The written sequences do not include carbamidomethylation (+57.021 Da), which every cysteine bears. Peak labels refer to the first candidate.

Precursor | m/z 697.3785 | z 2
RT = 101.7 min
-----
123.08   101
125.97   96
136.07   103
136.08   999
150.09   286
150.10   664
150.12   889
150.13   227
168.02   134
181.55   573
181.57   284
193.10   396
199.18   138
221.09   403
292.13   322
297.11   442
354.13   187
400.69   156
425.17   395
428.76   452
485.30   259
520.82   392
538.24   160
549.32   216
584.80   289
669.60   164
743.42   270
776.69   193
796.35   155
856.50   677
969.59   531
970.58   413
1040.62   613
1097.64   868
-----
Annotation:
mz,ion
297.11,y2
354.13,y3
425.17,y4
538.24,y5
743.42,b7
856.50,b8
428.76,b8^2
969.59,b9
485.30,b9^2
1040.62,b10
520.82,b10^2
1097.64,b11
549.32,b11^2
193.10,internal YG-28
221.09,internal YG
292.13,internal AGY
136.08,imm Y
Top hit: RPYGVGLLIAGYD, strong, 85%
Modifications: none
Chemical formula: C65H100N16O18
Share of listed intensity explained: 61%
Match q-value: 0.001
From protein: Proteasome subunit alpha type-1 (Psma1, Q9R1P4)
Residues: 126-138
Neutral mass: 1392.742 Da
Termini: one end was not made by the enzyme
Residues the ladder does not order: R1-L7, Y12-D13

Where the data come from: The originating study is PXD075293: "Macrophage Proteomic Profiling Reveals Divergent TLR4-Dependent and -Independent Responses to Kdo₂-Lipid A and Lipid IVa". The sample comes from Mus musculus. Experimental condition: strain: immortalized bone-marrow-derived macrophages (iBMDM); material: cells; genotype: AOAH knockout; treatment: Pam3CSK4 priming then transfected Kdo2-lipid A (double stimulation); time: 6 h priming then 24 h transfection. Protease for the digest: trypsin. The peptide ions were fragmented by HCD; the mass spectrometer was LTQ Orbitrap Elite.